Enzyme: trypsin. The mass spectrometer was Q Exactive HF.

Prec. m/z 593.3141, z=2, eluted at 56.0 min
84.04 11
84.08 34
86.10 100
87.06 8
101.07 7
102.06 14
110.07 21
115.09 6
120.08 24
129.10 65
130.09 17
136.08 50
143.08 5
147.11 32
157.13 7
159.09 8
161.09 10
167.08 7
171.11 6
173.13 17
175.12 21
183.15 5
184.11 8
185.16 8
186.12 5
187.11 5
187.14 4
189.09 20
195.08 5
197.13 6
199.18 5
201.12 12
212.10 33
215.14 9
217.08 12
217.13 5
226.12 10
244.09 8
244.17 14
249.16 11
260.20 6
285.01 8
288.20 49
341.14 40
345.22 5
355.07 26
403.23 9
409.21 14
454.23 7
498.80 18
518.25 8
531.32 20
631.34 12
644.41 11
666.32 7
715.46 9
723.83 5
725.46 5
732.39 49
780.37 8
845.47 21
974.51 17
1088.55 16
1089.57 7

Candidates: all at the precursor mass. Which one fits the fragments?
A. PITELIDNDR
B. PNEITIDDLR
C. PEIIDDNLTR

B

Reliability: probable
Peaks accounted for: 84.04 [imm. E-H2O]; 86.10 [imm. L/I]; 87.06 [imm. N]; 102.06 [imm. E]; 175.12 [y1+]; 184.11 [a2+]; 195.08 [b2-NH3+]; 212.10 [b2+]; 288.20 [y2+]; 341.14 [b3+]; 403.23 [y3+]; 454.23 [b4+]; 518.25 [y4+]; 631.34 [y5+]; 732.39 [y6+]; 845.47 [y7+]; 974.51 [y8+]; 1088.55 [y9+]